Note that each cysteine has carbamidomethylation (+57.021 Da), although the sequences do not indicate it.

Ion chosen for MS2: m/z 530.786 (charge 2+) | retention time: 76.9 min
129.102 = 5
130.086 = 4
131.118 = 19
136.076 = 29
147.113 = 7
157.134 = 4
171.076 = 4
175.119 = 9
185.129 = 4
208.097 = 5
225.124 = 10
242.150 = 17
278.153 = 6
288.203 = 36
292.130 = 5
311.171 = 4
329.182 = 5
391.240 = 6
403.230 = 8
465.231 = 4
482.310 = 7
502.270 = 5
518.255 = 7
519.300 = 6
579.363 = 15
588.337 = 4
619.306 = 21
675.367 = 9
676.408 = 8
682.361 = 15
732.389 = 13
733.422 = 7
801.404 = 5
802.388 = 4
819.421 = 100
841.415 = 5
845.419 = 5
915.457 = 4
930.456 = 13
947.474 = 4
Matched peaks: [(175.119, "y(1)"), (225.124, "b(2)-NH3"), (242.150, "b(2)"), (288.203, "y(2)"), (311.171, "b(3)-H2O"), (329.182, "b(3)"), (403.230, "y(3)"), (518.255, "y(4)"), (619.306, "y(5)"), (732.389, "y(6)"), (801.404, "y(7)-H2O"), (802.388, "y(7)-NH3"), (819.421, "y(7)"), (930.456, "y(8)-NH3"), (947.474, "y(8)")]
Best match: LQSLTDDLR 0.99
Calculated mass: 1059.5560 Da
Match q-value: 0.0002
From protein: Leucine-rich repeat-containing protein 40 (LRRC40, Q9H9A6)

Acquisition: Sample species: Homo sapiens. Recorded for this sample: strain: HEK293T; material: cells; genotype: 3x-FLAG empty vector; treatment: anti-FLAG pull-down; extract: anti-FLAG immunoprecipitation. Cleaved with trypsin. Fragmentation was carried out by HCD, with Orbitrap Fusion as the instrument.